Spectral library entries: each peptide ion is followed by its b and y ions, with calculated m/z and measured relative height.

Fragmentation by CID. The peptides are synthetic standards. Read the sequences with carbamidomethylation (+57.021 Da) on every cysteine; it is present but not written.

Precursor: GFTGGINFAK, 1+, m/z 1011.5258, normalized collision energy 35
306.145 = 3 b3
363.166 = 3 b4
365.218 = 15 y3
420.188 = 6 b5
479.261 = 86 y4
533.272 = 12 b6
592.345 = 18 y5
647.315 = 18 b7
649.367 = 30 y6
706.388 = 80 y7
794.383 = 52 b8
807.436 = 100 y8
865.420 = 51 b9
954.504 = 7 y9

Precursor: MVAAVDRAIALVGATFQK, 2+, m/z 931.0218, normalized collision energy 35
275.171 = 3 y2
302.153 = 4 b3
373.190 = 3 b4
422.240 = 17 y3
472.259 = 4 b5
499.776 = 8 b10++
523.287 = 18 y4
524.313 = 6 y10++
556.318 = 12 b11++
559.832 = 3 y11++
587.286 = 5 b6
594.325 = 7 y5
605.852 = 5 b12++
634.363 = 7 b13++
637.883 = 35 y12++
651.346 = 78 y6
669.882 = 3 b14++
695.396 = 3 y13++
720.406 = 4 b15++
743.387 = 14 b7
744.930 = 4 y14++
750.414 = 37 y7
780.449 = 10 y15++
814.424 = 18 b8
815.967 = 18 y16++
857.969 = 7 b17++
863.499 = 28 y8
865.502 = 9 y17++
998.545 = 34 b10
1047.620 = 6 y10
1111.629 = 55 b11
1118.657 = 5 y11
1210.698 = 100 b12
1267.719 = 11 b13
1274.758 = 21 y12
1338.756 = 28 b14
1389.785 = 5 y13
1439.804 = 21 b15
1488.853 = 2 y14
1559.890 = 6 y15
1586.872 = 16 b16
1714.931 = 5 b17

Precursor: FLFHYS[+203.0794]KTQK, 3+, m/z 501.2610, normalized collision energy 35
261.160 = 19 b2
376.219 = 5 y3
408.228 = 2 b3
479.248 = 11 y6++
545.287 = 5 b4
547.777 = 11 y7++
621.312 = 100 y8++
677.854 = 11 y9++
678.335 = 10 b9++
708.350 = 3 b5

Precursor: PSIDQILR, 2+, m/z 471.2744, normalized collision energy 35
175.119 = 12 y1
185.092 = 27 b2
288.203 = 18 y2
298.176 = 7 b3
379.232 = 3 y6++
401.287 = 15 y3
413.203 = 51 b4
529.346 = 63 y4
541.262 = 5 b5
644.373 = 88 y5
654.346 = 6 b6
757.457 = 100 y6
767.430 = 9 b7
844.489 = 70 y7

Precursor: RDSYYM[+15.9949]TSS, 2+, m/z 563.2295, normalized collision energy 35
193.082 = 4 y2
294.130 = 7 y3
416.668 = 7 b6++
441.165 = 11 y4
467.192 = 16 b7++
510.708 = 100 b8++
522.231 = 16 b4
604.228 = 9 y5
685.294 = 16 b5
832.329 = 27 b6
933.377 = 40 b7
1020.409 = 7 b8

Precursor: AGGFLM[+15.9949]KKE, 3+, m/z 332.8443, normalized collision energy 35
129.066 = 5 b2
406.223 = 2 y6++
434.733 = 55 y7++
463.244 = 100 y8++

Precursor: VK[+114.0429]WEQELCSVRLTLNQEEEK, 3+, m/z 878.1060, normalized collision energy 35
276.155 = 2 y2
342.214 = 7 b2
405.198 = 2 y3
528.293 = 9 b3
534.241 = 1 y4
630.333 = 6 y10++
657.336 = 4 b4
662.299 = 2 y5
679.867 = 6 y11++
687.330 = 2 b10++
723.383 = 8 y12++
765.380 = 3 b11++
776.342 = 4 y6
785.394 = 4 b5
803.399 = 14 y13++
821.922 = 4 b12++
859.941 = 14 y14++
889.426 = 4 y7
914.437 = 2 b6
924.462 = 14 y15++
928.988 = 4 b14++
986.009 = 3 b15++
988.491 = 23 y16++
990.474 = 4 y8
1027.521 = 3 b7
1053.013 = 42 y17++
1103.558 = 3 y9
1114.560 = 3 b17++
1146.052 = 100 y18++
1179.081 = 7 b18++
1187.551 = 3 b8
1243.603 = 6 b19++
1259.659 = 2 y10
1274.583 = 1 b9
1373.652 = 1 b10

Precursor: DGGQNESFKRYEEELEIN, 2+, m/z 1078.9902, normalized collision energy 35
358.136 = 1 b4
472.179 = 3 b5
488.271 = 1 y4
560.263 = 1 b10++
601.221 = 3 b6
617.314 = 2 y5
641.794 = 1 b11++
688.253 = 2 b7
706.315 = 2 b12++
735.367 = 2 y11++
746.357 = 5 y6
770.837 = 6 b13++
778.883 = 2 y12++
835.322 = 11 b8
843.404 = 2 y13++
875.399 = 2 y7
891.900 = 19 b15++
900.426 = 10 y14++
956.421 = 52 b16++
963.417 = 11 b9
964.455 = 24 y15++
992.966 = 5 y16++
1012.963 = 100 b17++
1021.477 = 51 y17++
1038.463 = 10 y8
1119.518 = 4 b10
1194.564 = 5 y9
1282.581 = 4 b11
1322.659 = 3 y10
1411.624 = 6 b12
1469.727 = 6 y11
1540.666 = 7 b13
1556.759 = 3 y12
1669.709 = 4 b14
1782.793 = 1 b15

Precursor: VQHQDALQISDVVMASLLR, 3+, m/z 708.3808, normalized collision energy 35
288.203 = 17 y2
345.702 = 1 y6++
395.236 = 2 y7++
396.704 = 2 b7++
401.287 = 25 y3
444.770 = 3 y8++
460.733 = 11 b8++
488.319 = 68 y4
517.275 = 16 b9++
545.800 = 1 y10++
559.356 = 57 y5
560.791 = 24 b10++
602.342 = 11 y11++
608.279 = 3 b5
618.304 = 43 b11++
666.371 = 5 y12++
667.839 = 100 b12++
679.316 = 3 b6
690.397 = 79 y6
717.373 = 14 b13++
782.893 = 57 b14++
789.465 = 76 y7
792.400 = 6 b7
818.412 = 78 b15++
861.928 = 43 b16++
888.534 = 14 y8
918.470 = 32 b17++
920.458 = 11 b8
948.504 = 2 y17++
975.012 = 31 b18++
1003.560 = 16 y9
1033.542 = 3 b9
1090.593 = 15 y10
1203.677 = 5 y11
1235.601 = 2 b11
1334.670 = 1 b12

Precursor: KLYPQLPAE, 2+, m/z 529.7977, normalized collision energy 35
219.098 = 5 y2
242.186 = 11 b2
316.150 = 84 y3
372.226 = 1 b6++
405.250 = 85 b3
420.753 = 11 b7++
429.234 = 14 y4
456.271 = 9 b8++
502.302 = 5 b4
557.293 = 2 y5
630.361 = 13 b5
654.346 = 100 y6
743.445 = 93 b6
817.409 = 22 y7
840.498 = 1 b7
911.535 = 14 b8

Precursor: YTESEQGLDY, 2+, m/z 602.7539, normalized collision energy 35
182.081 = 18 y1
265.118 = 3 b2
297.108 = 81 y2
394.161 = 10 b3
410.192 = 6 y3
467.214 = 48 y4
481.193 = 9 b4
595.272 = 58 y5
610.235 = 13 b5
724.315 = 11 y6
738.294 = 57 b6
795.316 = 8 b7
811.347 = 13 y7
908.400 = 100 b8
1023.427 = 68 b9
1041.437 = 1 y9

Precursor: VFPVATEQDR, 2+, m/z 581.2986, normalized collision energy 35
247.144 = 4 b2
458.230 = 100 y8++
514.302 = 2 b5
531.764 = 2 y9++
547.247 = 1 y4
648.295 = 3 y5
719.332 = 5 y6
818.400 = 1 y7
915.453 = 18 y8

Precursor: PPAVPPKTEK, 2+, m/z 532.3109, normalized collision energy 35
195.113 = 3 b2
266.150 = 9 b3
276.155 = 3 y2
344.213 = 2 b7++
350.205 = 5 y6++
365.218 = 50 b4
377.203 = 9 y3
394.737 = 1 b8++
399.740 = 6 y7++
435.258 = 5 y8++
459.258 = 13 b9++
462.271 = 4 b5
483.785 = 100 y9++
505.298 = 3 y4
602.351 = 3 y5
687.419 = 13 b7
699.404 = 85 y6
788.466 = 2 b8
798.472 = 9 y7
869.509 = 12 y8
917.509 = 11 b9
966.562 = 9 y9

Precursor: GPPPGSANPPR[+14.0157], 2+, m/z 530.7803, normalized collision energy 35
155.081 = 3 b2
189.135 = 1 y1
252.134 = 7 b3
349.187 = 2 b4
383.240 = 11 y3
405.217 = 2 y8++
406.208 = 1 b5
453.743 = 100 y9++
493.241 = 4 b6
497.283 = 5 y4
502.270 = 3 y10++
564.278 = 2 b7
568.320 = 3 y5
655.352 = 2 y6
678.321 = 4 b8
712.374 = 3 y7
809.426 = 31 y8
872.426 = 1 b10
906.479 = 41 y9